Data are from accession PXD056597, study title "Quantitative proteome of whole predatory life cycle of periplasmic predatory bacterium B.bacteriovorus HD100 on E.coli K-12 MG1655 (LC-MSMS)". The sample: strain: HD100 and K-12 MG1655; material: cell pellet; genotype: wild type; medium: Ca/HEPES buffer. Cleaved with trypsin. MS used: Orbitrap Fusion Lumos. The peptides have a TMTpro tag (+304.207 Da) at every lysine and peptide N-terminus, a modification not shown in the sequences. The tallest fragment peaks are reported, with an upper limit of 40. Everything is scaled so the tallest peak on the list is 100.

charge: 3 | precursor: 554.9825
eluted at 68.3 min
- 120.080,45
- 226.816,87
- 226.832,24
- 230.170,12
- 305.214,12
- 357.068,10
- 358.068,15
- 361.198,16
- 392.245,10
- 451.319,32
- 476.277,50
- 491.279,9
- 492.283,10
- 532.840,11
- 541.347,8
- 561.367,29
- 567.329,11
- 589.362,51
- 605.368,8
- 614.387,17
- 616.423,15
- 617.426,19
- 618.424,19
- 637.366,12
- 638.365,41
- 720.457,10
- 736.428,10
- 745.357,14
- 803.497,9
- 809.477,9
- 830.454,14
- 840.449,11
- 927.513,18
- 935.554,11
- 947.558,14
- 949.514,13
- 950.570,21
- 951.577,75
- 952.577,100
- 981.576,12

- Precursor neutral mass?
  Subtract 1.00728 from the m/z and multiply the result by 3: 1661.926 Da.

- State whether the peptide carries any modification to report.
  The answer is no.

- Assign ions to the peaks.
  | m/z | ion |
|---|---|
| 589.36 | b3 |
| 476.28 | b2 |
| 120.08 | immonium F |
| 451.32 | y1 |
| 561.37 | a3 |
| 927.51 | y5 |
| 614.39 | y2 |
| 830.45 | y4 |
| 305.21 | cleaved tag |
| 736.43 | b4 |

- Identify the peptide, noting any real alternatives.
  GNIFPTDYK
Posterior probability: 99%

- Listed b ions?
  b2, b3 and b4.

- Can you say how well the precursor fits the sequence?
  The calculated value is m/z 554.9831, and the resulting error is -1.0 ppm.

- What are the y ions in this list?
  y1, y2, y4 and y5.

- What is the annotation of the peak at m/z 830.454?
  The m/z 830.454 peak is y4, meaning the last 4 residues (TDYK), charge 1+.